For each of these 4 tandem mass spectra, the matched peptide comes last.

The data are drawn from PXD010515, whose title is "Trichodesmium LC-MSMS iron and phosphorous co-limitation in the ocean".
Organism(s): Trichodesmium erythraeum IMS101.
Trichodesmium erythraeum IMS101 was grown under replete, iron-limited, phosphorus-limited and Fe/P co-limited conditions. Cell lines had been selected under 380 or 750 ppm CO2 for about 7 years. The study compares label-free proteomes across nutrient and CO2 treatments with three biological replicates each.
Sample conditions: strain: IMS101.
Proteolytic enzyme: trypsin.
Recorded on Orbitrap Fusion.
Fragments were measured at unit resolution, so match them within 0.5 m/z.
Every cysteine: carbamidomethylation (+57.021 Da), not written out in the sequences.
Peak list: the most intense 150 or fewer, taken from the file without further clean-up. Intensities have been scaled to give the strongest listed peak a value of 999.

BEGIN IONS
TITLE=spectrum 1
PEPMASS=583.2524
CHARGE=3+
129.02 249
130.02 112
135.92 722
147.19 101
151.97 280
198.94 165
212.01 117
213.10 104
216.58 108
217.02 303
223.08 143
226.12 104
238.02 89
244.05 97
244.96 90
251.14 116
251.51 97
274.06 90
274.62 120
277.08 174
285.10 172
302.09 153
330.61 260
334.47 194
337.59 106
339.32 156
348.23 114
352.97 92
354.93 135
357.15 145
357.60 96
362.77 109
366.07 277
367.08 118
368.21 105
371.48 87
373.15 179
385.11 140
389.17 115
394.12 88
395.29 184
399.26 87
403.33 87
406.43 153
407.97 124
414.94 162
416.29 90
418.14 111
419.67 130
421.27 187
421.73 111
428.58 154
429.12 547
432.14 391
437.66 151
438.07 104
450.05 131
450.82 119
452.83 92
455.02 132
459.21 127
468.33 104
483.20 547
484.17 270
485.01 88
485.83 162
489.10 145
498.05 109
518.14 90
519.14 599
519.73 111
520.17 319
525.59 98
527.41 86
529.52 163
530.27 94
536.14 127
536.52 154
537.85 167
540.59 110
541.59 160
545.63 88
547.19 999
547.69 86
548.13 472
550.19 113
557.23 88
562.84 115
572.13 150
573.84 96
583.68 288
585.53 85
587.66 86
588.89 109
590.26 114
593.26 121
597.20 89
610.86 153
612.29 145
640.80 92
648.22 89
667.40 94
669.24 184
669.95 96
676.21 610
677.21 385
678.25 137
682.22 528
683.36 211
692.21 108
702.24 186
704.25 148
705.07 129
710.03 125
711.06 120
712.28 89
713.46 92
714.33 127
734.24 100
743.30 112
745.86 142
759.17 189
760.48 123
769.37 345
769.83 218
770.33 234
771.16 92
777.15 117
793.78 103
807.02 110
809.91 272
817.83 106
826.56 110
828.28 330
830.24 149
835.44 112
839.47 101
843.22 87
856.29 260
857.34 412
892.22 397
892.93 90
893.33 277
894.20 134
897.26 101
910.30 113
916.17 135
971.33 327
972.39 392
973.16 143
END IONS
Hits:
- RQM[Oxidation]DETDSSYDKEK 99%
Elemental formula: C69H110N20O31S
Calculated monoisotopic mass: 1746.7367 Da
Matched intensity: 26%
Bond coverage: 9 of 13
From protein: Chaperonin GroEL 2 (groEL2, Q10WQ4)
Order not shown by the fragments: R1-Q2, D11-K14
Assignments:
* 519.14 = y4
* 682.22 = y5
* 769.37 = y6
* 856.29 = y7
* 429.12 = y7²⁺
* 971.33 = y8
* 285.10 = b2
* 432.14 = b3
* 217.02 = b3²⁺
* 547.19 = b4
* 676.21 = b5
* 777.15 = b6
* 892.22 = b7
* 129.02 = a1 or y1-H2O
* 135.92 = Y immonium
* 683.36 = y5 iso1

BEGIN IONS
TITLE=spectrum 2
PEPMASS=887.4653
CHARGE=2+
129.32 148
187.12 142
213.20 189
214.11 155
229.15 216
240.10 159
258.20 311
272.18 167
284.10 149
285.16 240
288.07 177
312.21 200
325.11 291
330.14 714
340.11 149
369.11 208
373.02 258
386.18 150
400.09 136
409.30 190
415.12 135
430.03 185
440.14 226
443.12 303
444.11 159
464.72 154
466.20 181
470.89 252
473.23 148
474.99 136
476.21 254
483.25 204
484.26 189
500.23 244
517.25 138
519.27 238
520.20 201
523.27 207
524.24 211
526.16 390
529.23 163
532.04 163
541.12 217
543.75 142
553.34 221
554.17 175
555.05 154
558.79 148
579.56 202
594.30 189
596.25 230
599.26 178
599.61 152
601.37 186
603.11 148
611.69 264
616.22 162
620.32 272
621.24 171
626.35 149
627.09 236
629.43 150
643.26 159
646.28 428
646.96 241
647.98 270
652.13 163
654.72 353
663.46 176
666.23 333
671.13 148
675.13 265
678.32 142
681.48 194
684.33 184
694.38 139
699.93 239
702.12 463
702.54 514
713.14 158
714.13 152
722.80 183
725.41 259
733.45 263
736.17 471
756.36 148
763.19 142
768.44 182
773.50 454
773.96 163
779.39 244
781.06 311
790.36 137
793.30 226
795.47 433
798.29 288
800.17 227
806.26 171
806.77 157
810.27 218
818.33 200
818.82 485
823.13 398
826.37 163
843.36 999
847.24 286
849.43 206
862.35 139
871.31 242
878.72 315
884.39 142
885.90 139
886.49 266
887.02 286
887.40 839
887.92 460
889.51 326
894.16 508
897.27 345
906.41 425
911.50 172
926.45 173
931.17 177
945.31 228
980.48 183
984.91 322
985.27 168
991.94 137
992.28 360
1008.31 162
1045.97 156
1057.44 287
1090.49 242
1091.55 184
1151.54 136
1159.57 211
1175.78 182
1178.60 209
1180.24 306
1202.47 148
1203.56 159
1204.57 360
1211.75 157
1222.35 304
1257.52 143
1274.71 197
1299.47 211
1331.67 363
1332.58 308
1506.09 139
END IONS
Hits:
- IDTIGAIKDNLTDEQK 99%
Elemental formula: C75H128N20O29
Calculated monoisotopic mass: 1772.9156 Da
Matched intensity: 16%
Bond coverage: 10 of 15
From protein: Aspartate--tRNA(Asp/Asn) ligase (aspS, Q112K0)
Order not shown by the fragments: I1-D2, K8-D9, D13-K16
Assignments:
* 519.27 = y4
* 620.32 = y5
* 733.45 = y6
* 847.24 = y7
* 1090.49 = y9
* 1203.56 = y10
* 1274.71 = y11
* 1331.67 = y12
* 773.50 = y14²⁺
* 229.15 = b2
* 330.14 = b3
* 443.12 = b4
* 500.23 = b5
* 684.33 = b7
* 312.21 = b3-H2O
* 553.34 = b6-H2O
* 666.23 = y12²⁺ or b7-H2O
* 878.72 = prec-H2O²⁺
* 1091.55 = y9 iso1
* 1332.58 = y12 iso1

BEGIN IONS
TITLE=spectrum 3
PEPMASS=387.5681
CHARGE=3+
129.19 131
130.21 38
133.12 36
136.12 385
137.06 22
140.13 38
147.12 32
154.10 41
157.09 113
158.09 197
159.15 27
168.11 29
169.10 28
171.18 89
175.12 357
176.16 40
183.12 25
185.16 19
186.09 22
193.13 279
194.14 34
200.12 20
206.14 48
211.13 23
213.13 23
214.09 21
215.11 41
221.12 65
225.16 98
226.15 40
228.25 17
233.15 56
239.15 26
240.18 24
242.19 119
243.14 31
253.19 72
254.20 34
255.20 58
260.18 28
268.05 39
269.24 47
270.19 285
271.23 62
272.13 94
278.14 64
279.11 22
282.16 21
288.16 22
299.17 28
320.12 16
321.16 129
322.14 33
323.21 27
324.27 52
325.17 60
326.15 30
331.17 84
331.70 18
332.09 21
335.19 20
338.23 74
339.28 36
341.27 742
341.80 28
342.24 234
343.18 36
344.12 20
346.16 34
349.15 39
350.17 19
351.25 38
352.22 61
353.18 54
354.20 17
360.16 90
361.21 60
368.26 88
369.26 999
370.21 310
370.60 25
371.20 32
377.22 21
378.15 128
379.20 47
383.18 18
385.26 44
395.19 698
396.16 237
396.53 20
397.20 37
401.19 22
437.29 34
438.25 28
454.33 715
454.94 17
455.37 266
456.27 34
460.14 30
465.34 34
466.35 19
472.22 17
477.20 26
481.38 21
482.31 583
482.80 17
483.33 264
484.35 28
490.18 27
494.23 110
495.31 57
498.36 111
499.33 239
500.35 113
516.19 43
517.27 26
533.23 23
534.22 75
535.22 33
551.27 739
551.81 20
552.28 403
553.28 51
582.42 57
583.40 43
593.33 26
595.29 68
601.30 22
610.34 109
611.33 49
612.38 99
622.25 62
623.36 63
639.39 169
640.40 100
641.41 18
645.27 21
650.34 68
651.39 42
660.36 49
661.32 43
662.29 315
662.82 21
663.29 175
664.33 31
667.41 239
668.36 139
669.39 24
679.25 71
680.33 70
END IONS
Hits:
- RLVIQGVGYR 99%
Elemental formula: C52H89N17O13
Calculated monoisotopic mass: 1159.6826 Da
Matched intensity: 46%
Bond coverage: 7 of 9
From protein: Large ribosomal subunit protein uL6 (rplF, Q110C1)
Order not shown by the fragments: R1-L2, G8-Y9
Assignments:
* 175.12 = y1
* 395.19 = y3
* 494.23 = y4
* 551.27 = y5
* 270.19 = b2
* 369.26 = b3
* 482.31 = b4
* 610.34 = b5
* 667.41 = b6
* 157.09 = y1-H2O
* 158.09 = y1-NH3
* 321.16 = y2-NH3
* 378.15 = y3-NH3
* 129.19 = a1
* 242.19 = a2
* 341.27 = a3
* 136.12 = Y immonium
* 370.21 = b3 iso1
* 379.20 = y3-NH3 iso1
* 396.16 = y3 iso1
* 611.33 = b5 iso1

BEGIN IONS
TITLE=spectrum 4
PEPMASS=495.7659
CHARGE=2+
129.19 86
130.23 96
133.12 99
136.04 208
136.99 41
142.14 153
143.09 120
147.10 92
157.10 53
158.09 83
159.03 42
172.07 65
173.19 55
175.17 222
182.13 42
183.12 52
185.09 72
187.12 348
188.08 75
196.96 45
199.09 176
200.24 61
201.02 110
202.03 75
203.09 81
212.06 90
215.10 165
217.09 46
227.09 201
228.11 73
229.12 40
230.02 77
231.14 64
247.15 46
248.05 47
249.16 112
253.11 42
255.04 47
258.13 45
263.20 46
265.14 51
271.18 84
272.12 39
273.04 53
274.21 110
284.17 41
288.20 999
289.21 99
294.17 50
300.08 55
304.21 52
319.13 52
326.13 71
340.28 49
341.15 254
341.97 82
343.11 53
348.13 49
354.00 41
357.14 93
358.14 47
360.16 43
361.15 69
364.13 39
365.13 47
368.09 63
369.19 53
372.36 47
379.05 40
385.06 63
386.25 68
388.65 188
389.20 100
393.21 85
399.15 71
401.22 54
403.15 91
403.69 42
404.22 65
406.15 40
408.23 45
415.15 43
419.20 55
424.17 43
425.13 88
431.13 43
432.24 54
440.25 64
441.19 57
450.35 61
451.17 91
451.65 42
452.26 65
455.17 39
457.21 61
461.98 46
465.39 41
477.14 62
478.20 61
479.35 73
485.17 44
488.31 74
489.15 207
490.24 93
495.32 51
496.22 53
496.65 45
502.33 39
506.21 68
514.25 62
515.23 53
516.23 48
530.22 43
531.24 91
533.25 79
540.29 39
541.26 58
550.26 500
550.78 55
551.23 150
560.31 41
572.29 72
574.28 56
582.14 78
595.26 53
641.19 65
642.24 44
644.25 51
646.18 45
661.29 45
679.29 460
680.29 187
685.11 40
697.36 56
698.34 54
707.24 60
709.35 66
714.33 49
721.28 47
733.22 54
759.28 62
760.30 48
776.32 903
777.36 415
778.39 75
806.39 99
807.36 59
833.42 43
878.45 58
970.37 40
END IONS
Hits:
- ITPEFDLR 99%
Elemental formula: C45H71N11O14
Calculated monoisotopic mass: 989.5182 Da
Matched intensity: 36%
Bond coverage: 6 of 7
Order not shown by the fragments: I1-T2
Assignments:
* 175.17 = y1
* 288.20 = y2
* 403.15 = y3
* 550.26 = y4
* 679.29 = y5
* 776.32 = y6
* 388.65 = y6²⁺
* 215.10 = b2
* 157.10 = y1-H2O
* 158.09 = y1-NH3
* 271.18 = y2-NH3
* 533.25 = y4-NH3
* 661.29 = y5-H2O
* 294.17 = b3-H2O
* 187.12 = a2
* 284.17 = a3
* 680.29 = y5 iso1
* 777.36 = y6 iso1